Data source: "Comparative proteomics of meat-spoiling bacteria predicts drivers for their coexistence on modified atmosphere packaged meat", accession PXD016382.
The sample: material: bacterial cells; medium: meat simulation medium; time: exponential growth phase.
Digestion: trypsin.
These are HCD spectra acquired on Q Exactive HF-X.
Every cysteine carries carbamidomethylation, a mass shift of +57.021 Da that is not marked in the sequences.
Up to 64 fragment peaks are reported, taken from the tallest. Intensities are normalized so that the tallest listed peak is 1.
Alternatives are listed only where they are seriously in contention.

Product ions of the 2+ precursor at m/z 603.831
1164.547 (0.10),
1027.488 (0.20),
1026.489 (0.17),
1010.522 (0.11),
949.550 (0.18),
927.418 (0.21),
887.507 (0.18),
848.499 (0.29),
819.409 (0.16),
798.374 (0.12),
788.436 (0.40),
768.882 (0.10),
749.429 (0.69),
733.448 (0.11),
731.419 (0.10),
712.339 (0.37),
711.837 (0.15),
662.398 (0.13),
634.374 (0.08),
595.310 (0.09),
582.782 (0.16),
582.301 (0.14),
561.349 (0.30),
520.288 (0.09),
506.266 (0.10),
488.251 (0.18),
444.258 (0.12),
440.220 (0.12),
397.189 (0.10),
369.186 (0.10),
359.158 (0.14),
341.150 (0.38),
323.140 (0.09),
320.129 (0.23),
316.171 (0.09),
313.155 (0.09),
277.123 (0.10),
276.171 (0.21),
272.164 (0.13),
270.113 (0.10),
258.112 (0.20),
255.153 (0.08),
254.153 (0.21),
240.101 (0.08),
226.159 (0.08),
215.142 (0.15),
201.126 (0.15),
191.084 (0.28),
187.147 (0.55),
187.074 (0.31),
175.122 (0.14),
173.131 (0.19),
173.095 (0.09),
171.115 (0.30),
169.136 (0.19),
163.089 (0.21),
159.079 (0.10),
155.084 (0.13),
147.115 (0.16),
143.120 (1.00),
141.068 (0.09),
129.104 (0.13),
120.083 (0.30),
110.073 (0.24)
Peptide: ADATVSTPFAVK
Chance of being right: 99%
Monoisotopic mass: 1205.6292 Da; Bond coverage: 7 of 11; From protein: Amino acid ABC transporter substrate-binding protein (tcyK, A0A1D2LNT2); Precursor neutral mass: 1205.647 Da
Assignments: 120.083 Imm-F, 129.104 y1-H2O, 147.115 y1, 159.079 a2, 187.074 b2, 240.101 b3-H2O, 258.112 b3, 316.171 int PFA, 341.150 b4-H2O, 359.158 b4, 440.220 b5-H2O, 561.349 y5, 662.398 y6, 731.419 y7-H2O, 749.429 y7, 848.499 y8, 949.550 y9
Likely co-fragmented peptide: GITISTAHVEYETETR (3+), giving 171.115 b2, 175.122 y1, 272.164 b3, 276.171 y2, 506.266 y4, 798.374 y6, 927.418 y7, 1026.489 y8